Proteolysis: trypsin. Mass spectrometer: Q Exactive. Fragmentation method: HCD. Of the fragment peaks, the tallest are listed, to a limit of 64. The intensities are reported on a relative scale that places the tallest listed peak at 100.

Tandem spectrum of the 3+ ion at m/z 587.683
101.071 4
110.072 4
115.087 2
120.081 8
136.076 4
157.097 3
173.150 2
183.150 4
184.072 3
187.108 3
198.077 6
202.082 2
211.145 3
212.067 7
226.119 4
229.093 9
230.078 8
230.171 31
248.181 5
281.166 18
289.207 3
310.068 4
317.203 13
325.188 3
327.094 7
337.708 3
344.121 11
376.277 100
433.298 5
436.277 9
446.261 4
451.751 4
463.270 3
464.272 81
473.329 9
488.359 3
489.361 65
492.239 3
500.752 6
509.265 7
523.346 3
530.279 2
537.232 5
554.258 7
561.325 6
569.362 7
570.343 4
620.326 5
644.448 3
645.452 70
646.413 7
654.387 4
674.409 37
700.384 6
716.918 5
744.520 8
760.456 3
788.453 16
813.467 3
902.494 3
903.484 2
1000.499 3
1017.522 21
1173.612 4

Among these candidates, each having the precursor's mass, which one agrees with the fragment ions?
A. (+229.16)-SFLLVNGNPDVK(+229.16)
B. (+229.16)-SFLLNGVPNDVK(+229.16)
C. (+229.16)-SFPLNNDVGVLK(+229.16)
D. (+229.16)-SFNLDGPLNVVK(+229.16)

Result: C, (+229.16)-SFPLNNDVGVLK(+229.16). In terms of matched b and y ions, the counts are 3 for A, 3 for B, 12 for C and 3 for D.

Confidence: 99%
Fragment annotation: immonium F at 120.081 | int. VG at 157.097 | int. PL-CO at 183.150 | int. ND-CO at 202.082 | int. PL at 211.145 | int. NN at 229.093 | int. ND at 230.078 | tag ion at 230.171 | a1 at 289.207 | b1 at 317.203 | int. PLN at 325.188 | int. NND at 344.121 | y1 at 376.277 | a2 at 436.277 | b2-H2O at 446.261 | b2 at 464.272 | y2 at 489.361 | int. PLNND at 554.258 | b3 at 561.325 | y4 at 645.452 | a4 at 646.413 | b4 at 674.409 | y5 at 744.520 | a5 at 760.456 | b5 at 788.453 | b6 at 902.494 | b7-NH3 at 1000.499 | b7 at 1017.522 | b9 at 1173.612
Likely co-fragmented peptide: (+229.16)-GDQIGIAPQMFK(+229.16)/3 at m/z 588.34, with y2 at 523.346 | b3 at 530.279 | y3 at 654.387 | b5 at 700.384 | b6 at 813.467